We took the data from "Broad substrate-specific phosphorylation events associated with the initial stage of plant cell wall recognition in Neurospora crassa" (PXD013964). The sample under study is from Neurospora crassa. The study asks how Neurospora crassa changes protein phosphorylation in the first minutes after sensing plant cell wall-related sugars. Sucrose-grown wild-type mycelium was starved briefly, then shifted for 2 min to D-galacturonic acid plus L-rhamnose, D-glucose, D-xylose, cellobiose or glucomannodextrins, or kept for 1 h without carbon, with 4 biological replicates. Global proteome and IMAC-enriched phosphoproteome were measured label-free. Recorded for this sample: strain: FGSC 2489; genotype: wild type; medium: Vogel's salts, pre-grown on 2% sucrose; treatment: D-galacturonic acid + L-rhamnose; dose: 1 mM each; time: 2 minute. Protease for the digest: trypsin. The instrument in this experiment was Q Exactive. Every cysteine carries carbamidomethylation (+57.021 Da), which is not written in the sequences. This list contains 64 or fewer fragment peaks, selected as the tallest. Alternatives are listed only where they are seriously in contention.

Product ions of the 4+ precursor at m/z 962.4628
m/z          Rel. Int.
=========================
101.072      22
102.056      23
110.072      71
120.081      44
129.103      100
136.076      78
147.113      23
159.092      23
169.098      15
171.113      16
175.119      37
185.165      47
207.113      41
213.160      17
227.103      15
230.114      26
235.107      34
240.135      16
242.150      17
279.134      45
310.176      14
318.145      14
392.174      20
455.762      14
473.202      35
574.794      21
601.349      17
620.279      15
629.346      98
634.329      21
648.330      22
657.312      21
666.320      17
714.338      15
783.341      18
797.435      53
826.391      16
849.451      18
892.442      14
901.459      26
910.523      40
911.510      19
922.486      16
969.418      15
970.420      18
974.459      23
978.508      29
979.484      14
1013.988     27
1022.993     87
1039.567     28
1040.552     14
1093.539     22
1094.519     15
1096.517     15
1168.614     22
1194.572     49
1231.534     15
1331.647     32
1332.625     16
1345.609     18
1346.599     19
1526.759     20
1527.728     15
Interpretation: RVEMIPALEEATGEKFPPYDQLHTDETNAFLQR via the M+1 peak
Certainty: 0.40
Also possible: none
Matched peaks: 101.07 = imm. Q, 102.06 = imm. E, 110.07 = imm. H, 120.08 = b2-NH3^2, 136.08 = imm. Y, 169.10 = internal PA, 175.12 = y1, 230.11 = internal ATG, 242.15 = internal QL, 455.76 = b8^2, 473.20 = internal PPYD, 601.35 = a5, 629.35 = b5, 657.31 = y11-H2O^2, 666.32 = y11^2, 714.34 = y12-NH3^2, 797.44 = b7, 849.45 = y7, 892.44 = b16-H2O^2, 901.46 = b16^2, 910.52 = b8, 974.46 = y16^2, 978.51 = y8, 1013.99 = y17-H2O^2, 1022.99 = y17^2, 1039.57 = b9, 1093.54 = y9, 1096.52 = y18^2, 1168.61 = b10, 1194.57 = y10, 1331.65 = y11, 1526.76 = b14